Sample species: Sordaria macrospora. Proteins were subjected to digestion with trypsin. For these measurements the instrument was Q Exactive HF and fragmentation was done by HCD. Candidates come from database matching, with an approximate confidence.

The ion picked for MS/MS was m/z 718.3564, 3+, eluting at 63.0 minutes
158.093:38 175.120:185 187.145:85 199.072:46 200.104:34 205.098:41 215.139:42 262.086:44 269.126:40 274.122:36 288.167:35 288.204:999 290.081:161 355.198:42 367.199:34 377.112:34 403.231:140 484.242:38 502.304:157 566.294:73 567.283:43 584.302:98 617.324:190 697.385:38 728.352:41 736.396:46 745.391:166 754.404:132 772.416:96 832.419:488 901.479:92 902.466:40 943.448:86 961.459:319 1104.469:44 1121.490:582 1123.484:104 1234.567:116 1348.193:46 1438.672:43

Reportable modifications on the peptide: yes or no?
Yes, modified as follows: carbamidomethylation on C11.

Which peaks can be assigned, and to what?
y1 = 175.120; y2 = 288.204; y3 = 403.231; y4 = 502.304; y5 = 617.324; y6 = 745.391; y7 = 832.419; y8 = 961.459; y9 = 1121.490; y10 = 1234.567; y12 = 1438.672; b2 = 200.104; b8 = 772.416; y1-NH3 = 158.093; y6-NH3 = 728.352; y8-H2O = 943.448; y9-NH3 = 1104.469; b3-H2O = 269.126; b5-NH3 = 484.242; b6-H2O = 584.302; b7-H2O = 697.385; b8-H2O = 754.404; b9-H2O = 901.479; b9-NH3 = 902.466; LT-CO internal = 187.145; GF internal = 205.098; LT internal = 215.139; C[Carbamidomethyl]E-CO internal = 262.086; IC[Carbamidomethyl] internal = 274.122; C[Carbamidomethyl]E internal = 290.081; C[Carbamidomethyl]ES internal = 377.112

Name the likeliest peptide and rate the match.
QASLTTIGFIC[Carbamidomethyl]ESQDVDLR
Confidence: secure

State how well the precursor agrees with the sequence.
Compared with the calculated m/z (718.3563), the error amounts to +0.2 ppm.

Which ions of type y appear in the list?
y1, y2, y3, y4, y5, y6, y7, y8, y9, y10 and y12.

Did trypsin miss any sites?
None present.